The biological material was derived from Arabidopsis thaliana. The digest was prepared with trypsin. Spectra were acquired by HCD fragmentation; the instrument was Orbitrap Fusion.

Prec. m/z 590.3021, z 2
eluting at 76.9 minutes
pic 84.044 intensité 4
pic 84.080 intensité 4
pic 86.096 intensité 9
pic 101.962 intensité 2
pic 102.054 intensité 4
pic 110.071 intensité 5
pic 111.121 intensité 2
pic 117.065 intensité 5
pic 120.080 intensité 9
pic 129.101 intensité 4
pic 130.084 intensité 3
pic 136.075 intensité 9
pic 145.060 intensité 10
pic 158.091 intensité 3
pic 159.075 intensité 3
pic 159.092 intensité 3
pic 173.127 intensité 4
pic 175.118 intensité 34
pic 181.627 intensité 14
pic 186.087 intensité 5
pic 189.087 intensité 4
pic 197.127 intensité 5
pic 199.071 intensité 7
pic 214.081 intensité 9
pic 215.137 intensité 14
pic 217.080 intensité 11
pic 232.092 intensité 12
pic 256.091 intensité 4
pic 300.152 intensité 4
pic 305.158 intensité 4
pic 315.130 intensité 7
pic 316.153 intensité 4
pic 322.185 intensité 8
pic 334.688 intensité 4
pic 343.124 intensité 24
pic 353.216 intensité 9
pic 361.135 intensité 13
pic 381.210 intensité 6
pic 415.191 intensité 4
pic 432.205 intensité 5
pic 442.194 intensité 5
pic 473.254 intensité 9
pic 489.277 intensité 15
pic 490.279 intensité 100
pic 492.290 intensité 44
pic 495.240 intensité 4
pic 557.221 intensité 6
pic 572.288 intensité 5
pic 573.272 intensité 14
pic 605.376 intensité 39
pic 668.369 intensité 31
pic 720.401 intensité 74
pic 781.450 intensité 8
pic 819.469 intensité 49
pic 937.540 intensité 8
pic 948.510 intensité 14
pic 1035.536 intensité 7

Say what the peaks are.
175.118 -> y(1), 322.185 -> y(2), 492.290 -> y(4), 605.376 -> y(5), 720.401 -> y(6), 819.469 -> y(7), 948.510 -> y(8), 1035.536 -> y(9), 145.060 -> b(2), 232.092 -> b(3), 361.135 -> b(4), 158.091 -> y(1)-17, 305.158 -> y(2)-17, 214.081 -> b(3)-18, 343.124 -> b(4)-18, 442.194 -> b(5)-18, 557.221 -> b(6)-18, 117.065 -> a(2), 189.087 -> int SE-28, 199.071 -> int SE-18, 217.080 -> int SE, 84.044 -> E-18 immonium, 86.096 -> L/I immonium, 102.054 -> E immonium, 120.080 -> F immonium

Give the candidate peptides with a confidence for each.
1. SGSEVDIGIFR	99%

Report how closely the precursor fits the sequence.
By calculation the m/z is 590.3039, which means an error of -3.0 ppm.

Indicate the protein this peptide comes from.
Filament-like plant protein 7 (FPP7, Q9SLN1), residues 656 to 666 (shared; other genes: 4).

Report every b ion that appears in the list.
b2, b3 and b4.

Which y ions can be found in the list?
y1, y2, y4, y5, y6, y7, y8 and y9.